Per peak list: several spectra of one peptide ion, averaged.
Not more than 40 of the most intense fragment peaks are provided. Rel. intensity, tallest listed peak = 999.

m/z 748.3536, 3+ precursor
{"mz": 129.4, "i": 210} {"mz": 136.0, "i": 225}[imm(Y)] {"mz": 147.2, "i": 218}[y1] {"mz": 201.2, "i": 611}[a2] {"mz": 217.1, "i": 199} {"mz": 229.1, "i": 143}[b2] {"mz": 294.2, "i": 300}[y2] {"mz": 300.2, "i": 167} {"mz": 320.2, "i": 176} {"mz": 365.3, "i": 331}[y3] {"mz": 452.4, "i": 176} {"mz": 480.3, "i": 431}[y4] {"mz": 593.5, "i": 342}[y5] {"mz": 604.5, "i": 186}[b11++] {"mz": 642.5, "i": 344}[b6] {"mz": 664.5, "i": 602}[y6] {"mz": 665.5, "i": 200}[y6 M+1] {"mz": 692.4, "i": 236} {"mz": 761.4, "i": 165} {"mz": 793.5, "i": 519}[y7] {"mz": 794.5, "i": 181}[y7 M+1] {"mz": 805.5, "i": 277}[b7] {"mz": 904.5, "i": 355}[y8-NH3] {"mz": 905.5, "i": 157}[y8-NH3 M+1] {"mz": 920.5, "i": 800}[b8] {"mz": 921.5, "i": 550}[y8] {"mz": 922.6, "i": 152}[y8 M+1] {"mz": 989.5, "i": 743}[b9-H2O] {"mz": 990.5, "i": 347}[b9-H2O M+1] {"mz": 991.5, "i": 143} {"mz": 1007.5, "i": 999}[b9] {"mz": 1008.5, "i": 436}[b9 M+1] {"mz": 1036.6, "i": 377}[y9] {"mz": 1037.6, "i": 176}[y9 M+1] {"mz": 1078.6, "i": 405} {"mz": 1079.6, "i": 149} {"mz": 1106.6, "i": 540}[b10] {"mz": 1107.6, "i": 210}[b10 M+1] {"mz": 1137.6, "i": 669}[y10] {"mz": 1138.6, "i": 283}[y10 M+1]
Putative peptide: DIGRAEYDSVTDQEALDAFK - high
PTMs: none
Chemical formula: C96H147N25O37
Bonds covered: 15 of 19
Residues whose order the peaks leave open: D1-I2, G3-E6

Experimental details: The sample was sourced from Zea mays. Dissociation method: HCD. Low-resolution MS/MS; allow 0.5 m/z on fragment masses.